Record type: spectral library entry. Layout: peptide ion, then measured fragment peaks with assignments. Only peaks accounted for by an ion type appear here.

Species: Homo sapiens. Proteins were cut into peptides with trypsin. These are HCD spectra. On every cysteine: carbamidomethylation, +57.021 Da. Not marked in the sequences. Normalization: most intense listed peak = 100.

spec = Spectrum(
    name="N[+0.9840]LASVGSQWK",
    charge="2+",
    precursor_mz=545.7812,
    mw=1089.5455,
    peakList=[
    (129.102,10,"y1-H2O"),
    (130.086,6,"y1-NH3"),
    (147.113,10,"y1"),
    (157.097,1,"int(VG)"),
    (159.077,2,"int(AS)"),
    (159.091,6,"W immonium"),
    (201.123,100,"a2"),
    (229.118,46,"b2"),
    (273.120,2,"int(GSQ)"),
    (300.156,7,"b3"),
    (333.192,16,"y2"),
    (369.177,9,"b4-H2O"),
    (387.186,2,"b4"),
    (444.222,3,"y3-NH3"),
    (461.251,2,"y3"),
    (468.242,2,"b5-H2O"),
    (548.282,4,"y4"),
    (587.293,2,"y5-H2O"),
    (605.304,56,"y5"),
    (704.373,31,"y6"),
    (773.386,2,"y7-H2O"),
    (791.403,57,"y7"),
    (844.431,6,"y8-H2O"),
    (862.440,65,"y8")
]
)
Probability: 0.99

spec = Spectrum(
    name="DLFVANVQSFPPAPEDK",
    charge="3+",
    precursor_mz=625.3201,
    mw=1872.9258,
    peakList=[
    (101.071,6,"Q immonium"),
    (102.055,16,"E immonium"),
    (120.081,100,"F immonium"),
    (129.102,20,"y1-H2O"),
    (130.086,14,"y1-NH3"),
    (143.118,7,"int(VA-CO)"),
    (147.113,29,"y1"),
    (171.112,5,"int(VA)"),
    (186.088,4,"int(AN)"),
    (201.124,47,"a2"),
    (229.118,32,"b2"),
    (235.107,20,"int(SF)"),
    (262.138,6,"y2"),
    (376.185,20,"b3"),
    (377.192,34,"y7²⁺"),
    (432.225,4,"int(FVAN)"),
    (488.233,15,"y4"),
    (656.323,17,"y6"),
    (742.373,6,"b7-NH3"),
    (753.380,58,"y7"),
    (987.466,7,"y9")
]
)
Probability: 0.99

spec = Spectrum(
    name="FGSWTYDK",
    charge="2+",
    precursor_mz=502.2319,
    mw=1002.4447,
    peakList=[
    (120.082,100,"F immonium"),
    (129.103,4,"y1-H2O"),
    (130.087,2,"y1-NH3"),
    (136.077,2,"Y immonium"),
    (145.062,1,"int(GS)"),
    (147.113,8,"y1"),
    (159.093,5,"W immonium"),
    (177.103,17,"a2"),
    (205.098,40,"b2"),
    (262.141,8,"y2"),
    (264.135,2,"a3"),
    (274.121,5,"b3-H2O"),
    (292.130,10,"b3"),
    (391.181,16,"y6-H2O²⁺"),
    (400.186,4,"y6²⁺"),
    (419.693,2,"y7-H2O²⁺"),
    (425.205,7,"y3"),
    (460.202,2,"b4-H2O"),
    (493.226,34,"prec-H2O²⁺"),
    (526.255,22,"y4"),
    (712.331,20,"y5"),
    (799.365,51,"y6"),
    (838.374,7,"y7-H2O"),
    (856.386,71,"y7")
]
)
Probability: 0.99